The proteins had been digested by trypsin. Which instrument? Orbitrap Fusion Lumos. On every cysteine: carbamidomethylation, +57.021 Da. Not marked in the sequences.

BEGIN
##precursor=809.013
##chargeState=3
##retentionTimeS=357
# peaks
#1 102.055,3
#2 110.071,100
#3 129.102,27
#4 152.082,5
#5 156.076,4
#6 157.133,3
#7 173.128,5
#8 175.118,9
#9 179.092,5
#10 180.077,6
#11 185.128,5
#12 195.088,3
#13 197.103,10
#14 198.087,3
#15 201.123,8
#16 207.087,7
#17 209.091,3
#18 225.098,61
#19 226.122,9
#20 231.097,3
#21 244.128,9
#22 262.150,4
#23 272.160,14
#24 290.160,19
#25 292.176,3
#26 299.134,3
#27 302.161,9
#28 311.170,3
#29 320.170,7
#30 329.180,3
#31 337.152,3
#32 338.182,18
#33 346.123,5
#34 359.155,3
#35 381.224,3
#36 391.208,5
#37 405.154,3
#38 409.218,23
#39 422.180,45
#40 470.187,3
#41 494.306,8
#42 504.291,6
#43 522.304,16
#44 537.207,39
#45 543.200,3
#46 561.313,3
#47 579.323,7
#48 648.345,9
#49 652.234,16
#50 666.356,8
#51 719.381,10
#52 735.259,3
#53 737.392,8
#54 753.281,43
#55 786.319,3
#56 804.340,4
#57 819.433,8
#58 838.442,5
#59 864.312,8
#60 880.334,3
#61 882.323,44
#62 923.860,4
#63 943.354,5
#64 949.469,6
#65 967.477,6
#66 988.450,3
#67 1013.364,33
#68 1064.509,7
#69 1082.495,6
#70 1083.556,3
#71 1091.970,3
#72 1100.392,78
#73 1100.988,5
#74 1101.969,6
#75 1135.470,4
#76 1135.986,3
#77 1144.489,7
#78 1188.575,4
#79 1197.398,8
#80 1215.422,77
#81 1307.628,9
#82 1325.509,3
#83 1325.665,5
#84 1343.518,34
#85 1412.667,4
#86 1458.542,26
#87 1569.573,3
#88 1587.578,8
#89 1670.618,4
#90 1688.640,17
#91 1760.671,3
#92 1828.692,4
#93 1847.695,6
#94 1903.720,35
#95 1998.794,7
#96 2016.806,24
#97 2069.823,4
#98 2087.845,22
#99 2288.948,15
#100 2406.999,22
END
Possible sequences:
1. HSLALGSATEDKDSMETDDCSR | 99%
Molecular formula: C94H153N29O42S2
Calculated monoisotopic mass: 2424.0169 Da
Explained intensity: 82%
Cleavages seen: 21 of 21
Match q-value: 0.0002
Precursor neutral mass: 2424.017 Da
Order not shown by the fragments: none
Fragment ions: 102.055 -> imm. E; 110.071 -> imm. H; 157.133 -> internal LA-CO; 173.128 -> internal SL-CO; 175.118 -> y1+; 185.128 -> internal LA; 197.103 -> a2+; 201.123 -> internal SL; 207.087 -> b2-H2O+; 225.098 -> b2+; 231.097 -> internal TE; 244.128 -> internal DK; 262.150 -> y2+; 272.160 -> internal SLA; 320.170 -> b3-H2O+; 329.180 -> internal ALGS; 338.182 -> b3+; 346.123 -> internal TED; 359.155 -> internal DKD; 381.224 -> a4+; 391.208 -> b4-H2O+; 405.154 -> y3-NH3+; 409.218 -> b4+; 422.180 -> y3+; 494.306 -> a5+; 504.291 -> b5-H2O+; 522.304 -> b5+; 537.207 -> y4+; 561.313 -> b6-H2O+; 579.323 -> b6+; 648.345 -> b7-H2O+; 652.234 -> y5+; 666.356 -> b7+; 719.381 -> b8-H2O+; 737.392 -> b8+; 753.281 -> y6+; 838.442 -> b9+; 864.312 -> y7-H2O+; 880.334 -> y15++; 882.323 -> y7+; 923.860 -> y16++; 943.354 -> y17-H2O++; 949.469 -> b10-H2O+; 967.477 -> b10+; 1013.364 -> y8+; 1091.970 -> y20-H2O++; 1100.392 -> y9+; 1135.470 -> y21-H2O++; 1144.489 -> y21++; 1215.422 -> y10+; 1307.628 -> b13-H2O+; 1325.509 -> y11-H2O+; 1343.518 -> y11+; 1412.667 -> b14+; 1458.542 -> y12+; 1569.573 -> y13-H2O+; 1587.578 -> y13+; 1670.618 -> y14-H2O+; 1688.640 -> y14+; 1828.692 -> y16-H2O+; 1903.720 -> y17+; 1998.794 -> y18-H2O+; 2016.806 -> y18+; 2069.823 -> y19-H2O+; 2087.845 -> y19+